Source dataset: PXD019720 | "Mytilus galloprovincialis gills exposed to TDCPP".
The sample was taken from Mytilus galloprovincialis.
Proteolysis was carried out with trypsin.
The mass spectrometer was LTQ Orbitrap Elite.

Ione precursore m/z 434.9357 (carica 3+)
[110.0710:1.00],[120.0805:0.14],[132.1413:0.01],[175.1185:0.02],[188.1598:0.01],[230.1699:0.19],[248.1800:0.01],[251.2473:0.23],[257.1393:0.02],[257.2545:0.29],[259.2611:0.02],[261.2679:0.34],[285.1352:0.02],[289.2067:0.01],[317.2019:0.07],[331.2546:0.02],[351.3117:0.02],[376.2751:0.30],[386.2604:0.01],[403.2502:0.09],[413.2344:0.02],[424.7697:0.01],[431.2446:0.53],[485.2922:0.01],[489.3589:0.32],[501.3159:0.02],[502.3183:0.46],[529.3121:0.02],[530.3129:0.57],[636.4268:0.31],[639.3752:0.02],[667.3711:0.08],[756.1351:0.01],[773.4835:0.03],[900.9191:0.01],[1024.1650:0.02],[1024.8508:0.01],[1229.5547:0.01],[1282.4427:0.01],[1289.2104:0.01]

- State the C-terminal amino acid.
  The residue is lysine (K).

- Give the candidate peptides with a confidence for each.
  {"[TMT6plex]-SNVHFIK[TMT6plex]": "near certain"}

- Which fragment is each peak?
  imm(H) 110.07
b(3) 530.31
b(2) 431.24
a(3) 502.32
y(2) 489.36
y(3) 636.43
y(1) 376.28
whole tag 230.17
imm(F) 120.08
a(2) 403.25
b(4) 667.37
b(1) 317.20
y(4) 773.48
int HF-CO 257.14
b(2)-H2O 413.23
int HF 285.14
a(4) 639.38
a(1) 289.21
y(6)-NH3(2+) 485.29

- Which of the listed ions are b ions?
  b1, b2, b3 and b4.

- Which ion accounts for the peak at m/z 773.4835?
  For m/z 773.4835, the assignment is y(4): the last 4 residues (HFIK), charge 1+.

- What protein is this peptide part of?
  Uncharacterized protein (MGAL_10B005571, A0A8B6DK78), residues 522 to 528 (shared; other genes: 1).